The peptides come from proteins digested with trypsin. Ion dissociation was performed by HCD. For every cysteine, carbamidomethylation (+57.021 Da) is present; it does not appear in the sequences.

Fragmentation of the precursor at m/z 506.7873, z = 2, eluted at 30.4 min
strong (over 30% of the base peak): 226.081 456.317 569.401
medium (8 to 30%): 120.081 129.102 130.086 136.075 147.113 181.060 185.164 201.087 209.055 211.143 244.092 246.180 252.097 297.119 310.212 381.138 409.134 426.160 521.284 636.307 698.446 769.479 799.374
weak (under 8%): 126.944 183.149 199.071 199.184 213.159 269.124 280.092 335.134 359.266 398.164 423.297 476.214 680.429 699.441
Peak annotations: y1 147.11; y2 246.18; y3 359.27; y4 456.32; y5 569.40; y6 698.45; y7 769.48; b2 244.09; y1-H2O 129.10; y1-NH3 130.09; y6-H2O 680.43; b2-H2O 226.08; b3-H2O 297.12; b4-H2O 426.16; int. IP-CO 183.15; int. LV-CO 185.16; int. AE 201.09; int. IP 211.14; int. LV 213.16; int. PLV 310.21; int. IPLV 423.30
Leading candidate: ENAEIPLVK, probability 99%
PTMs: none
Chemical formula: C45H77N11O15
Monoisotopic mass: 1011.5601 Da
Error: -0.0 ppm
Explained intensity: 71%
Bonds covered: 7 of 8
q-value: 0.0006
Measured neutral mass: 1011.560 Da
Order taken from the database: E1-N2